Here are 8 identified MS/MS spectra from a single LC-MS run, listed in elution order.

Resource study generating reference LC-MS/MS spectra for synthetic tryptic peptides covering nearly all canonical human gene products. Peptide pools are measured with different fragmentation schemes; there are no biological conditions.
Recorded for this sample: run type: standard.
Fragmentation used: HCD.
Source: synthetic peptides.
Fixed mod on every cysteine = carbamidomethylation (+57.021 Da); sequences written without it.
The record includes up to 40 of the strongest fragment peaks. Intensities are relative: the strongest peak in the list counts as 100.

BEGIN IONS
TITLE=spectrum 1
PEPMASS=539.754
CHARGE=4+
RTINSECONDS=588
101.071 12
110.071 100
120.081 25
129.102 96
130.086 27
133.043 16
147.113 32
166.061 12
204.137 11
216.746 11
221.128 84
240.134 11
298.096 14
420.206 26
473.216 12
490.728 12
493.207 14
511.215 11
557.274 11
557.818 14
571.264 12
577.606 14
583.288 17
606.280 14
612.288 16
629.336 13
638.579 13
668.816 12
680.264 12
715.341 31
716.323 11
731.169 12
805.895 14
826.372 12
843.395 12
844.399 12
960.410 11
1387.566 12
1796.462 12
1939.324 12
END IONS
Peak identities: 101.071 (imm Q) | 110.071 (imm H) | 120.081 (imm F) | 129.102 (y1-H2O+) | 130.086 (y1-NH3+) | 133.043 (imm C(cam)) | 147.113 (y1+) | 221.128 (a2+) | 298.096 (int. CH) | 420.206 (y4+) | 490.728 (y9++) | 557.274 (y5+) | 583.288 (y16+++) | 715.341 (y7+) | 805.895 (y15++) | 826.372 (y8-NH3+) | 843.395 (y8+) | 844.399 (y8+ isotope)
Candidates, best first:
1. TFCHKSNLSTHQGTHSGEK (90%)
Mods: only the fixed ones
Calculated mass: 2154.9865 Da

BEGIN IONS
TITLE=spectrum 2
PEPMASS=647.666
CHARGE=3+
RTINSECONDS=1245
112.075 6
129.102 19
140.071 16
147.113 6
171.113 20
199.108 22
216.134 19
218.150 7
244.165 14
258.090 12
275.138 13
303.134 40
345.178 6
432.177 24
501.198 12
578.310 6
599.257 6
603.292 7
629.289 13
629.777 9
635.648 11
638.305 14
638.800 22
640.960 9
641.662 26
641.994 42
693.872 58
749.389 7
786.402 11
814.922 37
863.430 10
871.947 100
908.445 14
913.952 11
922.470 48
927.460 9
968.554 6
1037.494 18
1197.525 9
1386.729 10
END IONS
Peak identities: 129.102 (y1-H2O+) | 147.113 (y1+) | 171.113 (a2+) | 199.108 (b2+) | 244.165 (y2+) | 641.662 (parent-H2O+++) | 641.994 (parent-NH3+++) | 693.872 (y13++) | 749.389 (y14-NH3++) | 786.402 (y15++) | 814.922 (y16++) | 863.430 (y17-NH3++) | 871.947 (y17++) | 913.952 (y18-NH3++) | 922.470 (y18++) | 968.554 (y9+) | 1386.729 (y13+)
Candidates, best first:
1. PTNGGQPYASPRPTVSSPK (90%)
Mods: none
Calculated mass: 1939.9752 Da

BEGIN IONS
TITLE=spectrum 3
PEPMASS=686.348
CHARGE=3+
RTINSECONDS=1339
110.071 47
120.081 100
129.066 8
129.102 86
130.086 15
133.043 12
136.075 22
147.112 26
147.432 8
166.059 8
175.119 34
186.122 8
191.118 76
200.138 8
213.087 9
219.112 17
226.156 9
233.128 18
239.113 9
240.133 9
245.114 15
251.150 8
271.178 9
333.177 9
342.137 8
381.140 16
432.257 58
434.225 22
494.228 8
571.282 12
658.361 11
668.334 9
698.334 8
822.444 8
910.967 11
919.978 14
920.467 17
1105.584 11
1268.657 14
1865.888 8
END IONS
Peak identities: 110.071 (imm H) | 120.081 (imm F) | 129.066 (int. GA) | 129.102 (y1-H2O+) | 130.086 (y1-NH3+) | 136.075 (imm Y) | 147.112 (y1+) | 191.118 (a2+) | 219.112 (b2+) | 239.113 (int. HT) | 251.150 (int. IH) | 333.177 (y3+) | 434.225 (y4+) | 571.282 (y5+) | 910.967 (y17-H2O++) | 919.978 (y17++) | 1105.584 (y9+) | 1268.657 (y10+)
Candidates, best first:
1. AFGSGANLAYHQRIHTGEK (90%)
Mods: none
Calculated mass: 2056.0239 Da

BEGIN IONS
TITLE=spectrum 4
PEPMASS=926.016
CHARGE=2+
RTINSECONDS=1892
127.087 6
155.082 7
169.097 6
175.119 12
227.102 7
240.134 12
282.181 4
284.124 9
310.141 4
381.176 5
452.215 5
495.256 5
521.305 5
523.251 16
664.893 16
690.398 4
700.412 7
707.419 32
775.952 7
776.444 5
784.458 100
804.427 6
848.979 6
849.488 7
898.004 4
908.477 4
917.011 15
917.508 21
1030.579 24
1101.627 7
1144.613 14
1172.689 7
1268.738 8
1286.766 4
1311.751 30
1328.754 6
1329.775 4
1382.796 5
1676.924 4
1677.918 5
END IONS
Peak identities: 127.087 (a2+) | 155.082 (b2+) | 169.097 (int. PA) | 175.119 (y1+) | 227.102 (int. PE) | 240.134 (int. PAA) | 282.181 (int. APL) | 284.124 (b3+) | 381.176 (b4+) | 452.215 (b5+) | 495.256 (a6+) | 521.305 (int. PAAPLA) | 523.251 (b6+) | 664.893 (y13++) | 690.398 (y7-NH3+) | 700.412 (y14++) | 707.419 (y7+) | 784.458 (y16++) | 804.427 (b9+) | 848.979 (y17++) | 917.011 (parent-H2O++) | 917.508 (parent-NH3++) | 1030.579 (y10-NH3+) | 1144.613 (b12+) | 1311.751 (y13-NH3+) | 1382.796 (y14-NH3+) | 1676.924 (b18+) | 1677.918 (b18+ isotope)
Candidates, best first:
1. GPEPAAPLAPSRPPPALGR (90%)
Mods: none
Calculated mass: 1850.0163 Da

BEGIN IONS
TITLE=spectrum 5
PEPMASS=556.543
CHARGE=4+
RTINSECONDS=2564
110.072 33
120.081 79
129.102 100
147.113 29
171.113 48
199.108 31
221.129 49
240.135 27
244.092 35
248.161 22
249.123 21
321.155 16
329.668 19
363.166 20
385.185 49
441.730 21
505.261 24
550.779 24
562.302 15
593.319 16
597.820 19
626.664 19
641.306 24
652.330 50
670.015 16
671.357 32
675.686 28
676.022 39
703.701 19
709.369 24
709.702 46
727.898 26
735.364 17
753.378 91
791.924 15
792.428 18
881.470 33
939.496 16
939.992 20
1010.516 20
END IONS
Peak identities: 110.072 (imm H) | 120.081 (imm F) | 129.102 (y1-H2O+) | 147.113 (y1+) | 171.113 (a2+) | 199.108 (b2+) | 221.129 (int. TF-CO) | 248.161 (y2+) | 249.123 (int. TF) | 321.155 (b6++) | 385.185 (b7++) | 441.730 (b8++) | 505.261 (y4+) | 550.779 (b10++) | 562.302 (y9++) | 597.820 (y10++) | 626.664 (y16+++) | 641.306 (b6+) | 652.330 (y5+) | 671.357 (y11++) | 675.686 (y17+++) | 676.022 (y17+++ isotope) | 709.369 (y18+++) | 709.702 (y18+++ isotope) | 727.898 (y12++) | 735.364 (y6-H2O+) | 753.378 (y6+) | 791.924 (y13++) | 792.428 (y13++ isotope) | 881.470 (y7+) | 939.496 (y16++) | 939.992 (y16++ isotope) | 1010.516 (y8+)
Candidates, best first:
1. PTFTGHQIFALEKTFEQTK (99%)
Mods: none
Calculated mass: 2222.1372 Da

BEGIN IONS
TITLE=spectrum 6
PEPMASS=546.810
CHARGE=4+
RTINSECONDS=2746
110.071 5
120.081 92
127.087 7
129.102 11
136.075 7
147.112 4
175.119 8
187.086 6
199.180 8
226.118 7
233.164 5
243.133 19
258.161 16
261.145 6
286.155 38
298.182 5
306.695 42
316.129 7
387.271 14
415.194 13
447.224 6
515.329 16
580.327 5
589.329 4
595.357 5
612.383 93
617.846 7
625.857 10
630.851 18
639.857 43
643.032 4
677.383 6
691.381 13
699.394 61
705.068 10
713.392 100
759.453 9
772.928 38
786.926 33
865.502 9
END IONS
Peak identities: 120.081 (imm F) | 175.119 (y1+) | 226.118 (int. PQ) | 298.182 (y5-NH3++) | 306.695 (y5++) | 387.271 (y3+) | 515.329 (y4+) | 580.327 (b11-H2O++) | 589.329 (b11++) | 595.357 (y5-NH3+) | 612.383 (y5+) | 630.851 (b12-H2O++) | 639.857 (b12++) | 705.068 (y18+++) | 713.392 (b13++) | 759.453 (y6+) | 786.926 (b14++)
Candidates, best first:
1. AWRVPGVRPASTFFPQVLR (99%)
Mods: none
Calculated mass: 2183.2116 Da

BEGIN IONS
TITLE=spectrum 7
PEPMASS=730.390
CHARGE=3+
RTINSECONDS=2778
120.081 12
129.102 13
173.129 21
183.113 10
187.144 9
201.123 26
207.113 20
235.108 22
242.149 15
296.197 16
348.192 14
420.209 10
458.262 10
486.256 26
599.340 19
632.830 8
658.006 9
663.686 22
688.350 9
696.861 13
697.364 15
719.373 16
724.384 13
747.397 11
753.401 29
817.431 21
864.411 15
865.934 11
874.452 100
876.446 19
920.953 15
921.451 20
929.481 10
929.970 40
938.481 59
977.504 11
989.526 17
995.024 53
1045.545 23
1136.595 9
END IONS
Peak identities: 120.081 (imm F) | 129.102 (y1-H2O+) | 173.129 (a2+) | 183.113 (b2-H2O+) | 201.123 (b2+) | 242.149 (int. LQ) | 296.197 (b3-H2O+) | 420.209 (y4+) | 486.256 (y9-H2O++) | 632.830 (y11++) | 663.686 (y17+++) | 688.350 (y12-NH3++) | 696.861 (y12++) | 697.364 (y18+++) | 724.384 (parent-H2O+++) | 747.397 (y7+) | 753.401 (y13++) | 817.431 (y14++) | 865.934 (y15-NH3++) | 874.452 (y15++) | 876.446 (y8+) | 929.481 (y16-H2O++) | 929.970 (y16-NH3++) | 938.481 (y16++) | 989.526 (y9+) | 995.024 (y17++) | 1045.545 (y18++) | 1136.595 (y10+)
Candidates, best first:
1. VTLQNQLQQFLEAQKSEGK (99%)
Mods: none
Calculated mass: 2188.1488 Da

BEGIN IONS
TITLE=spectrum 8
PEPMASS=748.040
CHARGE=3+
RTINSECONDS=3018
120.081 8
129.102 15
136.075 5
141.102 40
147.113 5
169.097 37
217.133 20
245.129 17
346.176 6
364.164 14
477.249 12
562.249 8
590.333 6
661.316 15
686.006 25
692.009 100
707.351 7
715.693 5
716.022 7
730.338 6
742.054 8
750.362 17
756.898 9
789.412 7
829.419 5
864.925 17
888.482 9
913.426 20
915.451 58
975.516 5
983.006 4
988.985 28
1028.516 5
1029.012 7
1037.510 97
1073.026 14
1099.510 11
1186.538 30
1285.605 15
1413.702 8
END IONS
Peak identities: 120.081 (imm F) | 129.102 (y1-H2O+) | 136.075 (imm Y) | 141.102 (a2+) | 147.113 (y1+) | 169.097 (b2+) | 217.133 (int. PF-CO) | 245.129 (int. PF) | 346.176 (int. PFT) | 364.164 (y3+) | 477.249 (y4+) | 562.249 (int. PFTSE) | 590.333 (y5+) | 661.316 (int. PFTSEV) | 692.009 (y17+++) | 707.351 (y11++) | 715.693 (y18+++) | 716.022 (y18+++ isotope) | 730.338 (b7+) | 750.362 (y6+) | 864.925 (y14++) | 913.426 (y7+) | 915.451 (y15++) | 988.985 (y16++) | 1037.510 (y17++) | 1073.026 (y18++) | 1099.510 (y8+) | 1186.538 (y9+) | 1285.605 (y10+) | 1413.702 (y11+)
Candidates, best first:
1. PAPFTSEVKVSWYCILGCK (99%)
Mods: only the fixed ones
Calculated mass: 2241.0962 Da